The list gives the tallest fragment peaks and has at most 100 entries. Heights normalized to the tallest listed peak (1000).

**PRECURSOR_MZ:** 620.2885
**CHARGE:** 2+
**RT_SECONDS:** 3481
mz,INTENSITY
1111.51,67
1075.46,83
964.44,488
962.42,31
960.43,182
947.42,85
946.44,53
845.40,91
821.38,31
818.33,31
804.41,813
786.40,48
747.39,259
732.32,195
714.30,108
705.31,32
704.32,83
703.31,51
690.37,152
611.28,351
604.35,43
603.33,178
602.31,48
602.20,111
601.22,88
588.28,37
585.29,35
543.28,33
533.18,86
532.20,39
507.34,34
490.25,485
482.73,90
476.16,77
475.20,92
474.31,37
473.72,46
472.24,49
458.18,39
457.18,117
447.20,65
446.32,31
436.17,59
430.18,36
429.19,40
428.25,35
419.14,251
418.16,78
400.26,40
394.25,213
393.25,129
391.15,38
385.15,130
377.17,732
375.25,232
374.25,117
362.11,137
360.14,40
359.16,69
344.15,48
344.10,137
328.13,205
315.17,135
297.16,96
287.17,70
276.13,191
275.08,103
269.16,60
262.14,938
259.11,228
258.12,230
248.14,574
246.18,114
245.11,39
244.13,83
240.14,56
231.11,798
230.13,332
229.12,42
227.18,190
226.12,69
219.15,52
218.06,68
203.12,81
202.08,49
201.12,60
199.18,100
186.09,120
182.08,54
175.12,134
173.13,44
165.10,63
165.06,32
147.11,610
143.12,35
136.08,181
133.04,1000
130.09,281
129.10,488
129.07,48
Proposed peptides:
1. QFC[+57.0215]GGSIIDDK (0.99)
Theoretical neutral mass: 1238.5601 Da; Matched intensity: 69%; Cleavages seen: 10 of 10; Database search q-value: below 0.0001; Protein's organism: Bombyx mori; Stretches of unproven order: none
What each peak is: 129.10 is y1-H2O+; 130.09 is y1-NH3+; 133.04 is imm C(cam); 147.11 is y1+; 173.13 is int SI-CO; 199.18 is int II-CO; 201.12 is int SI; 202.08 is int GGS; 218.06 is int C[+57.0215]G; 227.18 is int II; 229.12 is int ID; 244.13 is y2-H2O+; 245.11 is y2-NH3+; 248.14 is a2+; 258.12 is b2-H2O+; 259.11 is b2-NH3+; 262.14 is y2+; 275.08 is int C[+57.0215]GG; 276.13 is b2+; 315.17 is int GGSI; 344.15 is int IDD; 359.16 is y3-H2O+; 360.14 is y3-NH3+; 362.11 is int C[+57.0215]GGS; 377.17 is y3+; 418.16 is b3-H2O+; 419.14 is b3-NH3+; 436.17 is b3+; 472.24 is y4-H2O+; 473.72 is y9-H2O++; 476.16 is b4-NH3+; 482.73 is y9++; 490.25 is y4+; 532.20 is b5-H2O+; 533.18 is b5-NH3+; 603.33 is y5+; 611.28 is p-H2O++; 690.37 is y6+; 732.32 is b7-H2O+; 747.39 is y7+; 786.40 is y8-H2O+; 804.41 is y8+; 845.40 is b8-H2O+; 946.44 is y9-H2O+; 947.42 is y9-NH3+; 960.43 is b9-H2O+; 964.44 is y9+; 1075.46 is b10-H2O+; 1111.51 is y10+

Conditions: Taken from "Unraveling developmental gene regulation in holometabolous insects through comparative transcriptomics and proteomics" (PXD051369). The sample was prepared from Bombyx mori. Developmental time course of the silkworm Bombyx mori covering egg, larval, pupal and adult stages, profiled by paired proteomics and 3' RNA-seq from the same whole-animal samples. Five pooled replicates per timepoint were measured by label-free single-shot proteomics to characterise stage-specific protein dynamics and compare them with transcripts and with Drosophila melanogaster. Sample conditions: material: whole animal; time: pupa, day 3 post-pupation; stage: pupa. The digestion used trypsin. How were the spectra acquired? On Orbitrap Exploris 480, using HCD.